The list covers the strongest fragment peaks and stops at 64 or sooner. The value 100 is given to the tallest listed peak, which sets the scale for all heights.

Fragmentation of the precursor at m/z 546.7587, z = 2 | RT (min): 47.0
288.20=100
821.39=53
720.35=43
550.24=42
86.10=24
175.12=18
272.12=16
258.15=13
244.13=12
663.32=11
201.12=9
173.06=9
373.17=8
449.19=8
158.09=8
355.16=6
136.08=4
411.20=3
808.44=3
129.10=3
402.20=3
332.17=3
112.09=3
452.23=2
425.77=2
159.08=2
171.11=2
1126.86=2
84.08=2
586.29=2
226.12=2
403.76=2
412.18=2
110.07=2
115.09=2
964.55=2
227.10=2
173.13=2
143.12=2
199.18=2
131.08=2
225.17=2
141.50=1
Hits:
1. DGVTGITC(+57.02)NR	95%
Mods: carbamidomethylation on C8 | Elemental formula: C42H73N15O17S | Calculated mass: 1091.5030 Da | Bond coverage: 7 of 9 | Measured neutral mass: 1091.503 Da | Residues whose order the peaks leave open: D1-G2, C8-N9
Peaks accounted for: [(86.10, "L/I immonium"), (112.09, "R-NH3 immonium"), (131.08, "internal-TG-CO"), (143.12, "internal-GI-CO"), (158.09, "y1-NH3"), (159.08, "internal-TG"), (171.11, "internal-GI"), (173.06, "b2"), (173.13, "internal-VT-CO"), (175.12, "y1"), (201.12, "internal-VT"), (244.13, "a3"), (258.15, "internal-GVT"), (272.12, "b3"), (332.17, "y5²⁺"), (355.16, "b4-H2O"), (373.17, "b4"), (402.20, "y7-H2O²⁺"), (411.20, "y7²⁺"), (412.18, "b5-H2O"), (449.19, "y3"), (550.24, "y4"), (663.32, "y5"), (720.35, "y6"), (821.39, "y7")]

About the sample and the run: The sample was taken from Homo sapiens. Exosomes secreted by four epithelial ovarian cancer cell lines (OVCAR3, OVCAR433, OVCAR5, SKOV3) were profiled by shotgun proteomics to achieve deep coverage. The exosome proteomes were compared with public exosome data and the NCI 60 cell line proteome; each cell line was sampled at different passages with duplicate injections. The peptides result from digestion with trypsin. Fragmentation by HCD.